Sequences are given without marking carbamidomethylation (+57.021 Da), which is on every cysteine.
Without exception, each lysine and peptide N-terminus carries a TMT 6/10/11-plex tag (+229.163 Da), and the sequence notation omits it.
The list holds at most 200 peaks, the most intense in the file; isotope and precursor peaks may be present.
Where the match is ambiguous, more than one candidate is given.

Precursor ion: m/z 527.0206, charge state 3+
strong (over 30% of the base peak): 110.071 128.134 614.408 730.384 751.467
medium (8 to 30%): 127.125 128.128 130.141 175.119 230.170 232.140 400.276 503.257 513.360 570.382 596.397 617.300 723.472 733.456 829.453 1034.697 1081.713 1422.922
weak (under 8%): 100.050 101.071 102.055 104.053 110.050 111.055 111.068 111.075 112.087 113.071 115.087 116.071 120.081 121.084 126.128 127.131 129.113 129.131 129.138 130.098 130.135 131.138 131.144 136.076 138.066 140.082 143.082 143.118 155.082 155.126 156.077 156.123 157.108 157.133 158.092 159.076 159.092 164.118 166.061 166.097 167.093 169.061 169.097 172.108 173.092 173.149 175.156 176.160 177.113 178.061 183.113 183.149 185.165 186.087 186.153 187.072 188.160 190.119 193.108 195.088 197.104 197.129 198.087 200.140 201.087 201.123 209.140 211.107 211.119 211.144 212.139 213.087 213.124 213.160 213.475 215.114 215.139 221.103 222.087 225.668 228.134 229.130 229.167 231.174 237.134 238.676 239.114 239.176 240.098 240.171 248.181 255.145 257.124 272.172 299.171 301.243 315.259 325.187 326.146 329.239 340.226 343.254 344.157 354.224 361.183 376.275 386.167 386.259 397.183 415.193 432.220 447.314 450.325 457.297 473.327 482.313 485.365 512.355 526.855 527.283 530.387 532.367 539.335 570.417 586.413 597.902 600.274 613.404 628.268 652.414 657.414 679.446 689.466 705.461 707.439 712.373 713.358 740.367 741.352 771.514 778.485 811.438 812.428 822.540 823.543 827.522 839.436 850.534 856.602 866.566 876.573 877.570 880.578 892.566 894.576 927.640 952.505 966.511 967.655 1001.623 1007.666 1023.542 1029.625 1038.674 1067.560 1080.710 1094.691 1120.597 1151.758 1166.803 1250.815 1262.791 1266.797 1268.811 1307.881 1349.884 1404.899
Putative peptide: VGLKAPGIIPR [probable]
Elemental formula: C68[13C]8H133N17[15N]2O16
Precursor error: +0.8 ppm
Protein: ATP synthase F(1) complex subunit alpha, mitochondrial (ATP5F1A, P25705)
Protein positions: 172-182
Measured neutral mass: 1578.040 Da
Order not shown by the fragments: P6-G7
Identified fragments: y1 +R 175.119 | y2 +P 272.172 | y6 652.414 | y8 +KA 1080.710 | y10 +GL 1250.815 | b1 +V 329.239 | b2 +G 386.259 | b4 +LK 856.602 | b5 +A 927.640 | b7 +PG 1081.713 | b8++ +I 597.902 | b9 +I 1307.881 | y1-H2O 157.108 | y1-NH3 158.092 | y2-NH3 255.145 | b6-NH3 1007.666 | a1 301.243 | R-NH3 immonium 112.087 | R immonium 129.113 | tag ion 230.170 | reporter ion 126.128 | reporter ion 127.125 | reporter ion 127.131 | reporter ion 128.128 | reporter ion 128.134 | reporter ion 129.131 | reporter ion 129.138 | reporter ion 130.135 | reporter ion 130.141 | reporter ion 131.138 | reporter ion 131.144 | tag ion M+1 231.174

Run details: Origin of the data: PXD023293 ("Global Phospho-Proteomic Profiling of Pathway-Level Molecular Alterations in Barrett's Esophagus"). Sample origin: Homo sapiens. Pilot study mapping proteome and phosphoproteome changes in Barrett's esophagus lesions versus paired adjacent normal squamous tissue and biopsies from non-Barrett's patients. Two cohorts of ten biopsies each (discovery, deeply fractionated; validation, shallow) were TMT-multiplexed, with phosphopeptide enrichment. Sample conditions: material: esophageal biopsy; multiplexed: Barrett's esophagus, paired adjacent normal and non-Barrett's control biopsies. Proteins were subjected to digestion with trypsin. These spectra were measured on Q Exactive HF-X. Fragment m/z values are singly charged equivalents where a charge could be assigned, and as recorded otherwise.